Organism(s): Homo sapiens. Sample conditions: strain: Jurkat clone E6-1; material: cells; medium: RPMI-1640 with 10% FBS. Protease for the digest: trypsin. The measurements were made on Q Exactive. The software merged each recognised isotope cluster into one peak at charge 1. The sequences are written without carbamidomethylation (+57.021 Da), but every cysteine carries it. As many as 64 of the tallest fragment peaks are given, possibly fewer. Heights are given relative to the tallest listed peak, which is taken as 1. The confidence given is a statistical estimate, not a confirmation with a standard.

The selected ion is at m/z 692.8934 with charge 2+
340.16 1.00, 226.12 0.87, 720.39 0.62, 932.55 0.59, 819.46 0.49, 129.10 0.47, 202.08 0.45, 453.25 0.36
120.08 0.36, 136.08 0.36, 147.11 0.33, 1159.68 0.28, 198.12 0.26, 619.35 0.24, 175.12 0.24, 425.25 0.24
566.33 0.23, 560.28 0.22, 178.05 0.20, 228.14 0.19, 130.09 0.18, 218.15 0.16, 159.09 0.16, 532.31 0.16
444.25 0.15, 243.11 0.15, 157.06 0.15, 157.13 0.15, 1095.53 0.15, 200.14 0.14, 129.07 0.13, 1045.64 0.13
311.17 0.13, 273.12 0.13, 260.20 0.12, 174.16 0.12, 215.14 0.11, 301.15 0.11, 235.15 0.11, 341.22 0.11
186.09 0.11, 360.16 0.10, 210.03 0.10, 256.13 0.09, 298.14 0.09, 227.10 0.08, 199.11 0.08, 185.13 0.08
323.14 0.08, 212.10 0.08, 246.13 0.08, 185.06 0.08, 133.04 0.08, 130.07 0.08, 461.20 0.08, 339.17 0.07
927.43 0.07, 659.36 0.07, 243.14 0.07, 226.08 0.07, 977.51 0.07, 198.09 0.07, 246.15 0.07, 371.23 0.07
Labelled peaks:
| m/z | ion |
|---|---|
| 147.11 | y1 +K |
| 260.20 | y2 +I |
| 532.31 | y5 +SGQ |
| 619.35 | y6 +S |
| 720.39 | y7 +T |
| 819.46 | y8 +V |
| 932.55 | y9 +L |
| 1045.64 | y10 +I |
| 1159.68 | y11 +N |
| 226.12 | b2 +PQ |
| 340.16 | b3 +N |
| 453.25 | b4 +I |
| 566.33 | b5 +L |
| 129.10 | y1-H2O |
| 130.09 | y1-NH3 |
| 371.23 | y3-NH3 |
| 323.14 | b3-NH3 |
| 198.12 | a2 |
| 425.25 | a4 |
| 186.09 | internal GQ |
| 200.14 | internal NI-CO |
| 228.14 | internal NI |
| 243.11 | internal QN |
| 273.12 | internal SGQ |
| 341.22 | internal NIL |
| 360.16 | internal SSGQ |
Possible identities:
#1 PQNILVTSSGQIK - high, 99%
PTMs: none
Theoretical neutral mass: 1383.7722 Da
Precursor mass error: +0.0 ppm
Matched intensity: 60%
Bonds covered: 9 of 12
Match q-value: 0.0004
Protein's organism: Homo sapiens
Order taken from the database: P1-Q2, S9-Q11